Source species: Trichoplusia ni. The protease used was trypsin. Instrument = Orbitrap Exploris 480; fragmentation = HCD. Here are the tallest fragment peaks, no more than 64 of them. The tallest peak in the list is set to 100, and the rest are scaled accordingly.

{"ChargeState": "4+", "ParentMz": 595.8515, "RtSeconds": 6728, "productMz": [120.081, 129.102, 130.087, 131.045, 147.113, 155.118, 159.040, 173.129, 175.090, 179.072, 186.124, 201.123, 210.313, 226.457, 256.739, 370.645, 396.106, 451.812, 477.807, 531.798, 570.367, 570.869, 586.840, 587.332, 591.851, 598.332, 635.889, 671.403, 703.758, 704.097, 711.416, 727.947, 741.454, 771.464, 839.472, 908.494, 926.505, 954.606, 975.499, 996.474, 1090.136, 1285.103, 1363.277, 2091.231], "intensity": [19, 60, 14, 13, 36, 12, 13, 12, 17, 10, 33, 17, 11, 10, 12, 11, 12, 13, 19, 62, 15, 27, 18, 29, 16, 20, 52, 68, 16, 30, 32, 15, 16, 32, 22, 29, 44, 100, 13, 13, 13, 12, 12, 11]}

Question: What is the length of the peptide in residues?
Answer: It contains 21 residues.

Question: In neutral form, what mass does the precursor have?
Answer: By the relation M = (m/z − 1.00728) × 4, M is 2379.377 Da.

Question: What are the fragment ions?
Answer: y1 +K 147.113, y8 954.606, y8^2 477.807, y10^2 +GK 570.367, y11^2 +M 635.889, y12^2 +A 671.403, y13^2 +L 727.947, y14^2 +S 771.464, y19^3 703.758, y20^3 +L 741.454, b1 +[Carbamyl]-D 159.040, b5 598.332, b6 +L 711.416, b7 +Q 839.472, b8 +S 926.505, y1-H2O 129.102, y1-NH3 130.087, y19-H2O 2091.231, b8-H2O 908.494, a1 131.045, internal SL-CO 173.129, internal GK 186.124, internal SL 201.123, y19^3 M+1 704.097

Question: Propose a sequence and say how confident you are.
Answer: [Carbamyl]-DLVRALQSLAMGKPTQRVLIK
Estimated confidence: 85%

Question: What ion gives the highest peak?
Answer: m/z 954.606 is labelled y8, which refers to the last 8 residues (PTQRVLIK), charge 1+.

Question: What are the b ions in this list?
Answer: b1, b5, b6, b7 and b8.

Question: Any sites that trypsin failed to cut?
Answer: 2, after R4 and R17.